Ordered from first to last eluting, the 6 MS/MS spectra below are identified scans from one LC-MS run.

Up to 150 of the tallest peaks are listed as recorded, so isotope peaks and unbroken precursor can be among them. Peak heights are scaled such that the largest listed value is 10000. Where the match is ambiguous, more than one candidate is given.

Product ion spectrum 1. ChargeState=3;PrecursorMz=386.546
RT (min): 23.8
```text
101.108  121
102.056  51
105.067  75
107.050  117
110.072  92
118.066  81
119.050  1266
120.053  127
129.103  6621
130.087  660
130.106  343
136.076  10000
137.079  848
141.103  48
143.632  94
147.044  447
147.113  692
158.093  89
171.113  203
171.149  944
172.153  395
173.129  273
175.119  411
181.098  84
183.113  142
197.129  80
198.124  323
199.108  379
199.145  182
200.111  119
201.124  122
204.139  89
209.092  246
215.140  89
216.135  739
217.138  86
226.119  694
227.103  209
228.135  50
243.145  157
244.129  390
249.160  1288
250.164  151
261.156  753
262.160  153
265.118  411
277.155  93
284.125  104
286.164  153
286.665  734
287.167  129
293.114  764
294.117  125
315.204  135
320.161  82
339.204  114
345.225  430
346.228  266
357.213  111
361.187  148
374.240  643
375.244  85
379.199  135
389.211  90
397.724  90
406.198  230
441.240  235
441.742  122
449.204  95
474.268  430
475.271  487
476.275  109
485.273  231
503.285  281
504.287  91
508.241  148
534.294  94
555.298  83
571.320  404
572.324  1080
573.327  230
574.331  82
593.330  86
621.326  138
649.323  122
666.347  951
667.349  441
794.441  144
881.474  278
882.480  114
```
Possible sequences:
#1 YISKYELNK 99%
Theoretical neutral mass: 1156.6128 Da
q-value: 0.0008
From protein: Complement C3 (C3, A0A9L0RG95)
Fragment ions:
- y1+, 147.113
- y2+, 261.156
- y3+, 374.240
- y4+, 503.285
- y5+, 666.347
- y6+, 794.441
- y6++, 397.724
- y7+, 881.474
- y7++, 441.240
- b2+, 277.155
- y1-H2O+, 129.103
- y1-NH3+, 130.087
- y2-H2O+, 243.145
- y2-NH3+, 244.129
- y3-NH3+, 357.213
- y4-H2O+, 485.273
- y5-NH3+, 649.323
- y6-NH3++, 389.211
- b4-H2O+, 474.268
- a2+, 249.160
- internal-IS-CO, 173.129
- internal-IS-H2O, 183.113
- internal-SK-H2O, 198.124
- internal-IS, 201.124
- internal-SK, 216.135
- internal-LN, 228.135
- internal-YE-CO, 265.118
- internal-YE, 293.114
- internal-SKY-H2O, 361.187
- internal-SKY, 379.199
- internal-YEL, 406.198
- internal-SKYE, 508.241
- internal-KYEL, 534.294
- imm K, 101.108
- imm E, 102.056
- imm Y, 136.076
- y1-H2O+ 13C, 130.106
- imm Y 13C, 137.079
- internal-SK 13C, 217.138
- a2+ 13C, 250.164
- y2+ 13C, 262.160
- internal-YE 13C, 294.117
- y3+ 13C, 375.244
- y7++ 13C, 441.742
- y4+ 13C, 504.287
- y5+ 13C, 667.349
- y7+ 13C, 882.480

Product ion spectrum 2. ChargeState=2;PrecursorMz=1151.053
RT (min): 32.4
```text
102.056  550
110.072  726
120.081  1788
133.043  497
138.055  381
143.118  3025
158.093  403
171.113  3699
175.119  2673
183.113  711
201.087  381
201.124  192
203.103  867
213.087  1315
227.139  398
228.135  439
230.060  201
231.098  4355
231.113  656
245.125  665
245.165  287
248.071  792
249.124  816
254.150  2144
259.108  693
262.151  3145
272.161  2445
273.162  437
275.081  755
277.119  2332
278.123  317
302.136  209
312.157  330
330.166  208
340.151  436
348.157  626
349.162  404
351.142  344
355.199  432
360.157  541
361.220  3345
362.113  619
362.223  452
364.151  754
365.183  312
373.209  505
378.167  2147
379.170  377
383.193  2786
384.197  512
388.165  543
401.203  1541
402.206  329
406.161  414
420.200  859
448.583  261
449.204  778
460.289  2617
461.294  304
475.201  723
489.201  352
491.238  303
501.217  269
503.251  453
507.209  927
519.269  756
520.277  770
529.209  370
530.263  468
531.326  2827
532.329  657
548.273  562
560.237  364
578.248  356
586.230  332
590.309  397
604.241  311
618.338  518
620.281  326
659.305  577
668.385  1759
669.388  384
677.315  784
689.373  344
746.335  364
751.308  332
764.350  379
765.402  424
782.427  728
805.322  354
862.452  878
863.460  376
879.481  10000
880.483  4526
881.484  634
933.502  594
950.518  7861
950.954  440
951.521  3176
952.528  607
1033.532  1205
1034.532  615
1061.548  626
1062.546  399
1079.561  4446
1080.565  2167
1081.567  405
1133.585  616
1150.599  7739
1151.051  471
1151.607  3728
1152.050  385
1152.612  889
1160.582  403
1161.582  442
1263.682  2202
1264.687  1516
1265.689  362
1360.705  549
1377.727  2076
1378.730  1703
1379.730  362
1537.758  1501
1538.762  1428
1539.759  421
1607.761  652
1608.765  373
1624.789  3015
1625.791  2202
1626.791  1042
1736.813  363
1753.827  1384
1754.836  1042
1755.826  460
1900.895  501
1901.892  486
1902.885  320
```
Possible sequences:
#1 AVTEFESC[Carbamidomethyl]NLAEAPNHAVVSR 99%
Theoretical neutral mass: 2300.0855 Da
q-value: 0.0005
Fragment ions:
- y1+, 175.119
- y2+, 262.151
- y3+, 361.220
- y4+, 460.289
- y5+, 531.326
- y6+, 668.385
- y7+, 782.427
- y8+, 879.481
- y9+, 950.518
- y10+, 1079.561
- y12+, 1263.682
- y13+, 1377.727
- y13++, 689.373
- y14+, 1537.758
- y15+, 1624.789
- y16+, 1753.827
- y17+, 1900.895
- y17++, 950.954
- b2+, 171.113
- b3+, 272.161
- b4+, 401.203
- b5+, 548.273
- b6+, 677.315
- b7+, 764.350
- y1-NH3+, 158.093
- y2-NH3+, 245.125
- y7-NH3+, 765.402
- y8-NH3+, 862.452
- y10-H2O+, 1061.548
- y13-NH3+, 1360.705
- y15-NH3+, 1607.761
- y16-NH3+, 1736.813
- b3-H2O+, 254.150
- b4-H2O+, 383.193
- b5-H2O+, 530.263
- b6-H2O+, 659.305
- b7-H2O+, 746.335
- a2+, 143.118
- a4+, 373.209
- a5+, 520.277
- prec++, 1151.051
- internal-VT-H2O, 183.113
- internal-AE, 201.087
- internal-VT, 201.124
- internal-TE-CO, 203.103
- internal-TE-H2O, 213.087
- internal-NL, 228.135
- internal-SC[Carbamidomethyl]-H2O, 230.060
- internal-TE, 231.098
- internal-SC[Carbamidomethyl], 248.071
- internal-EF-CO, 249.124
- internal-EF-H2O, 259.108
- internal-C[Carbamidomethyl]N, 275.081
- internal-EF, 277.119
- internal-VTE-H2O, 312.157
- internal-VTE, 330.166
- internal-PNH, 349.162
- internal-TEF-H2O, 360.157
- internal-SC[Carbamidomethyl]N, 362.113
- internal-FES, 364.151
- internal-TEF, 378.167
- internal-C[Carbamidomethyl]NL, 388.165
- internal-EFE, 406.161
- internal-APNH, 420.200
- internal-SC[Carbamidomethyl]NL, 475.201
- internal-TEFE, 507.209
- internal-PNHAV, 519.269
- internal-PNHAVV, 618.338
- imm E, 102.056
- imm H, 110.072
- imm F, 120.081
- imm C(cam), 133.043
- b3+ 13C, 273.162
- internal-EF 13C, 278.123
- y3+ 13C, 362.223
- internal-TEF 13C, 379.170
- b4-H2O+ 13C, 384.197
- b4+ 13C, 402.206
- y4+ 13C, 461.294
- y5+ 13C, 532.329
- y6+ 13C, 669.388
- y8-NH3+ 13C, 863.460
- y8+ 13C, 880.483
- y8+ 13C2, 881.484
- y9+ 13C, 951.521
- y9+ 13C2, 952.528
- y10-H2O+ 13C, 1062.546
- y10+ 13C, 1080.565
- y10+ 13C2, 1081.567
- y12+ 13C, 1264.687
- y12+ 13C2, 1265.689
- y13+ 13C, 1378.730
- y13+ 13C2, 1379.730
- y14+ 13C, 1538.762
- y14+ 13C2, 1539.759
- y15-NH3+ 13C, 1608.765
- y15+ 13C, 1625.791
- y15+ 13C2, 1626.791
- y16+ 13C, 1754.836
- y16+ 13C2, 1755.826
- y17+ 13C, 1901.892
- y17+ 13C2, 1902.885

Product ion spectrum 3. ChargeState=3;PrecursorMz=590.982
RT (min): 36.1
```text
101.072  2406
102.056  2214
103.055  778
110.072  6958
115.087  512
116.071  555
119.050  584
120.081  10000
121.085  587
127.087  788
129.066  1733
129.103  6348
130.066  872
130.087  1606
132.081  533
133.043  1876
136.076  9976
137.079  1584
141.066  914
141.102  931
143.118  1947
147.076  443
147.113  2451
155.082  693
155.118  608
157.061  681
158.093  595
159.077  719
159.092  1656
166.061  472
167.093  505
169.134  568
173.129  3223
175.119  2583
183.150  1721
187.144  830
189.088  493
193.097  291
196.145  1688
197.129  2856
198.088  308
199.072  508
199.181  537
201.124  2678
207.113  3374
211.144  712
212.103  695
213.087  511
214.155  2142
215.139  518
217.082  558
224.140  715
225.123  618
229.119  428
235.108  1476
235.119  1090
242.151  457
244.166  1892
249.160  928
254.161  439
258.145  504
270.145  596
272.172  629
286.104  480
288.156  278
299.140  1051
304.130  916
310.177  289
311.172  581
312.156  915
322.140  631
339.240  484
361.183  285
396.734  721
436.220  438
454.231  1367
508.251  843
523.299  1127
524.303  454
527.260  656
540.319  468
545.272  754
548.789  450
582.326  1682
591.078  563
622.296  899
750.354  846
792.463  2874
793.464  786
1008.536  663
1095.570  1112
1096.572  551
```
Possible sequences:
#1 QLSFSLSSEPIKGSYK 99%
Theoretical neutral mass: 1769.9200 Da
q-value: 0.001
From protein: Alpha-2-macroglobulin (A2M, F6QAD8)
Fragment ions:
- y1+, 147.113
- y2+, 310.177
- y4+, 454.231
- y5+, 582.326
- y7+, 792.463
- y7++, 396.734
- y9+, 1008.536
- y10+, 1095.570
- b2+, 242.151
- y1-H2O+, 129.103
- y1-NH3+, 130.087
- y2-NH3++, 147.076
- y4-H2O+, 436.220
- b2-H2O+, 224.140
- b2-NH3+, 225.123
- b3-H2O+, 311.172
- b3-NH3+, 312.156
- b5-H2O+, 545.272
- a1+, 101.072
- a2+, 214.155
- internal-SLS-H2O, 270.145
- internal-SLS, 288.156
- internal-SFS-H2O, 304.130
- internal-SFS, 322.140
- internal-PIK, 339.240
- imm E, 102.056
- imm F, 120.081
- imm Y, 136.076
- imm F 13C, 121.085
- imm Y 13C, 137.079
- y7+ 13C, 793.464
- y10+ 13C, 1096.572

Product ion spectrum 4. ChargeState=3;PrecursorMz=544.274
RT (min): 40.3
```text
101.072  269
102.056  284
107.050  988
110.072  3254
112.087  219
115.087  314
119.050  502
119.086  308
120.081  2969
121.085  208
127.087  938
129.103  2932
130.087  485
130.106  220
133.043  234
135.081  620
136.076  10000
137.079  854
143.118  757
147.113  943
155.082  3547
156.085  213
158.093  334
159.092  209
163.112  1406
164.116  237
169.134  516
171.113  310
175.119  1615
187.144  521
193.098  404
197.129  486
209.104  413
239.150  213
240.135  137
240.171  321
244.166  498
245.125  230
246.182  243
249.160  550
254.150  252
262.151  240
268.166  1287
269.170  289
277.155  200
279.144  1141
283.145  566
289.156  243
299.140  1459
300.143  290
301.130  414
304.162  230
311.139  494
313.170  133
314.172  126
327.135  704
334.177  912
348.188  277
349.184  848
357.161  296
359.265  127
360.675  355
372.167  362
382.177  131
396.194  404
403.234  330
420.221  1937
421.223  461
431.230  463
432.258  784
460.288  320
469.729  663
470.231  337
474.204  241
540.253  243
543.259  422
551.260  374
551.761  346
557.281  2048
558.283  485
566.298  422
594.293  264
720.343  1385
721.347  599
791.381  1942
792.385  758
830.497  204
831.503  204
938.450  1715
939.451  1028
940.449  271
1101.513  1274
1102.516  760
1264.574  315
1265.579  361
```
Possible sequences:
#1 VPGLYYFAYHASSR 99%
Theoretical neutral mass: 1629.7940 Da
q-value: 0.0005
From protein: Adiponectin A (C1QB, F7BUV8)
Fragment ions:
- y1+, 175.119
- y2+, 262.151
- y3+, 349.184
- y4+, 420.221
- y5+, 557.281
- y5++, 279.144
- y6+, 720.343
- y6++, 360.675
- y7+, 791.381
- y7++, 396.194
- y8+, 938.450
- y8++, 469.729
- y9+, 1101.513
- y9++, 551.260
- y10+, 1264.574
- b2+, 197.129
- b3+, 254.150
- y1-NH3+, 158.093
- y2-NH3+, 245.125
- y5-NH3+, 540.253
- a2+, 169.134
- internal-PG-CO, 127.087
- internal-GL-CO, 143.118
- internal-PG, 155.082
- internal-GL, 171.113
- internal-HA, 209.104
- internal-LY-CO, 249.160
- internal-PGL, 268.166
- internal-LY, 277.155
- internal-YF-CO, 283.145
- internal-YY-CO, 299.140
- internal-YH, 301.130
- internal-YF, 311.139
- internal-YY, 327.135
- internal-GLY, 334.177
- internal-AYH, 372.167
- internal-YFA, 382.177
- internal-PGLY, 431.230
- internal-YYF, 474.204
- internal-PGLYY, 594.293
- imm H, 110.072
- imm R-NH3, 112.087
- imm F, 120.081
- imm Y, 136.076
- imm F 13C, 121.085
- imm Y 13C, 137.079
- internal-PG 13C, 156.085
- internal-PGL 13C, 269.170
- internal-YY-CO 13C, 300.143
- y4+ 13C, 421.223
- y8++ 13C, 470.231
- y9++ 13C, 551.761
- y5+ 13C, 558.283
- y6+ 13C, 721.347
- y7+ 13C, 792.385
- y8+ 13C, 939.451
- y8+ 13C2, 940.449
- y9+ 13C, 1102.516
- y10+ 13C, 1265.579

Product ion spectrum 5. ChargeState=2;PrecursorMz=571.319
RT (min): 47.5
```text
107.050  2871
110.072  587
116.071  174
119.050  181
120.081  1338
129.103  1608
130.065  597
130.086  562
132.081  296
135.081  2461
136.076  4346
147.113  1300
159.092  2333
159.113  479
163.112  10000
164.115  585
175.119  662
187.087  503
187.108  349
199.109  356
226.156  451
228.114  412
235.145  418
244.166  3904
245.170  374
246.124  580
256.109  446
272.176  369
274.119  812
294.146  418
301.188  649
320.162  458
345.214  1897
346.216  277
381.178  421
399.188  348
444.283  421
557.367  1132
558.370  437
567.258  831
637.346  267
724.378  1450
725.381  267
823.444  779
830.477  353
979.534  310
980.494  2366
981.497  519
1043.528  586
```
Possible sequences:
#1 [Gln->pyro-Glu]-QTVSWLVTPK 99%
Theoretical neutral mass: 1140.6179 Da
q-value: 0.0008
From protein: Alpha-2-macroglobulin (A2M, F6QAD8)
Fragment ions:
- y1+, 147.113
- y2+, 244.166
- y3+, 345.214
- y4+, 444.283
- y5+, 557.367
- y7+, 830.477
- b4+, 399.188
- y1-H2O+, 129.103
- y1-NH3+, 130.086
- y2-H2O+, 226.156
- b3-H2O+, 294.146
- b4-H2O+, 381.178
- b5-H2O+, 567.258
- imm W, 159.092
- y2+ 13C, 245.170
- y3+ 13C, 346.216
- y5+ 13C, 558.370

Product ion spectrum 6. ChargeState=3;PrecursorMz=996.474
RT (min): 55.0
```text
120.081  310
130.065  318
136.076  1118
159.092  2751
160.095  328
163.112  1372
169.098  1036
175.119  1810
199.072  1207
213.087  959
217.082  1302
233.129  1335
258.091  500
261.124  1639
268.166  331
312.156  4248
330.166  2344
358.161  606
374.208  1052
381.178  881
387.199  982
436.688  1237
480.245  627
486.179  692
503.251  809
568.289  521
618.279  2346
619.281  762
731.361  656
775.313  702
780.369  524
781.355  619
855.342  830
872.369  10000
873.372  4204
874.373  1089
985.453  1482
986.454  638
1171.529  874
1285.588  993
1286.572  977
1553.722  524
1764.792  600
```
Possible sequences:
#1 DTLYPYLEDIPDPAVNWIPC[Carbamidomethyl]NNPDR 90%
Theoretical neutral mass: 2986.3807 Da
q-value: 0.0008
From protein: Pantetheinase (VNN1, F6Z129)
Fragment ions:
- y1+, 175.119
- y3+, 387.199
- y6+, 775.313
- y7+, 872.369
- y7++, 436.688
- y8+, 985.453
- y9+, 1171.529
- b2+, 217.082
- b3+, 330.166
- y7-NH3+, 855.342
- b2-H2O+, 199.072
- b3-H2O+, 312.156
- internal-PA, 169.098
- internal-PD, 213.087
- internal-YP-CO, 233.129
- internal-PC[Carbamidomethyl], 258.091
- internal-YP, 261.124
- internal-PAV, 268.166
- internal-LED, 358.161
- internal-LYP, 374.208
- internal-PDPA, 381.178
- internal-PDPAV, 480.245
- internal-PC[Carbamidomethyl]NN, 486.179
- internal-PYLE, 503.251
- internal-PAVNW, 568.289
- internal-PYLED, 618.279
- internal-PYLEDI, 731.361
- imm Y, 136.076
- imm W, 159.092
- imm W 13C, 160.095
- internal-PYLED 13C, 619.281
- y7+ 13C, 873.372
- y7+ 13C2, 874.373
- y8+ 13C, 986.454

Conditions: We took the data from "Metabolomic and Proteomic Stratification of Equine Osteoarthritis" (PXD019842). Species of origin: Equus caballus. Synovial fluid from horses with varying osteoarthritis severity was analysed by label-free proteomics, both native and after ProteoMiner depletion. The study aims to find protein markers that stratify osteoarthritis severity. The sample: material: synovial fluid; extract: native (no depletion). The sample was digested using trypsin. Instrument used: Q Exactive.